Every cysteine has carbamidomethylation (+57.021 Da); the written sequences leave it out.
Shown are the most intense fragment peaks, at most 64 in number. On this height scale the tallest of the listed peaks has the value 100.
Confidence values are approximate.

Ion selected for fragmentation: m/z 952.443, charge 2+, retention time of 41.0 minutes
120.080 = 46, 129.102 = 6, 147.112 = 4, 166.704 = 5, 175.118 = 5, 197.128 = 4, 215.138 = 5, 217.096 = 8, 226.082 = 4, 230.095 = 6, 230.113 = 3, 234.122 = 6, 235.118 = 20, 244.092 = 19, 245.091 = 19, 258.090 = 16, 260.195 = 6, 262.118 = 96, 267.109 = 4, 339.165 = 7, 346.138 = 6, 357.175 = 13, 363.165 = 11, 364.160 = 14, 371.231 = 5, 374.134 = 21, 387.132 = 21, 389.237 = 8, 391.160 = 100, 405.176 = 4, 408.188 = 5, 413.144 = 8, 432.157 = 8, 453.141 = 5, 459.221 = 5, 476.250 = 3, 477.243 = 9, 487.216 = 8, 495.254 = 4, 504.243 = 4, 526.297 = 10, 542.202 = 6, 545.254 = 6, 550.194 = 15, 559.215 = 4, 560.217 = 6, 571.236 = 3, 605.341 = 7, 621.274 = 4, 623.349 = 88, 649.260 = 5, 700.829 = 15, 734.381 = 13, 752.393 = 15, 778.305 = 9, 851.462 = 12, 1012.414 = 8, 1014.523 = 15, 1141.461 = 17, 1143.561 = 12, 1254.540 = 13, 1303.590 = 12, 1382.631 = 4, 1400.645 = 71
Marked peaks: Imm-F 120.080, y1-18 129.102, y1 147.112, int NE-18 226.082, int PC-28 230.095, a2 234.122, int PH 235.118, int NE 244.092, b2-17 245.091, int PC 258.090, y2 260.195, b2 262.118, int HE 267.109, int NEL-18 339.165, int NEL 357.175, a3 363.165, int EPH 364.160, y3-18 371.231, b3-17 374.134, int PCE 387.132, y3 389.237, b3 391.160, int CEY 453.141, a4 476.250, int PHEL 477.243, b4-17 487.216, b4 504.243, y4 526.297, int PCEY 550.194, y5-18 605.341, y5 623.349, int PCEYV 649.260, y11^2 700.829, y6-18 734.381, y6 752.393, int PCEYVE 778.305, y7 851.462, y8 1014.523, y9 1143.561, y10 1303.590, y11-18 1382.631, y11 1400.645
Proposed sequence: FNELPCEYVEPHELK
How sure: 99%
Formula: C86H126N20O27S
Monoisotopic mass: 1902.8822 Da
Share of listed intensity explained: 85%

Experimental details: Organism of origin: Homo sapiens. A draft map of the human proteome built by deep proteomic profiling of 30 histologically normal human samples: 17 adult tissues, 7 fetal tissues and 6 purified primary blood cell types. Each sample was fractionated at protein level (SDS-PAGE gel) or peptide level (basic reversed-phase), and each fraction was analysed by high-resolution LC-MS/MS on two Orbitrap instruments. Conditions of this sample: clinical group: histologically normal; time: adult; material: liver; extract: basic reversed-phase peptide fractionation; method: basic reversed-phase fractionation, LTQ Orbitrap Velos; fraction: 18. Method used for fragmentation: HCD.